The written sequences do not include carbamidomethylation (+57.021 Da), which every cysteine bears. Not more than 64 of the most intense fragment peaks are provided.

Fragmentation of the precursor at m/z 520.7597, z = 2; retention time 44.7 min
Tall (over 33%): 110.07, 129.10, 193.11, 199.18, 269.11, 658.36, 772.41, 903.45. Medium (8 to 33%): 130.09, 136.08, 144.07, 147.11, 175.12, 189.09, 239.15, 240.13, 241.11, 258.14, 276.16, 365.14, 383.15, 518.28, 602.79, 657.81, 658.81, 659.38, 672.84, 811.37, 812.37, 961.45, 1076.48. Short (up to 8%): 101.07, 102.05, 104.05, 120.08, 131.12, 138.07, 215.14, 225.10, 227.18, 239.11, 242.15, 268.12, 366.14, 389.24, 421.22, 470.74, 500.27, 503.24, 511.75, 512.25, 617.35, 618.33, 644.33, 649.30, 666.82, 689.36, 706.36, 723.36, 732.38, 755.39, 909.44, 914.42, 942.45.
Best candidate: HMNPLLCR
Estimated probability: 99%
Mods: only the fixed ones
Monoisotopic mass: 1039.5055 Da
Explained intensity: 44%
Observed mass: 1039.505 Da
Order not shown by the fragments: P4-C7
Assignments:
imm(M) 104.05
imm(H) 110.07
y_1 175.12
a_2 241.11
b_2 269.11
b_3-H2O 365.14
b_3 383.15
p-H2O++ 511.75
p-NH3++ 512.25
y_5 658.36
y_6-NH3 755.39
y_6 772.41
y_7 903.45
Probably mixed in: LLQKDGGDDVEIEK [z=3] - y_1 147.11, b_2 227.18, y_2 276.16, y_3 389.24, y_4 518.28, y_5 617.35, y_6 732.38, b_9 942.45, y_9 961.45, y_10 1076.48

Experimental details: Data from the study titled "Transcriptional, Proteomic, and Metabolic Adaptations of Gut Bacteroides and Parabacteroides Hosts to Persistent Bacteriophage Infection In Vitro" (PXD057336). Digested with trypsin. Mass spectrometer Orbitrap Exploris 480, fragmentation HCD.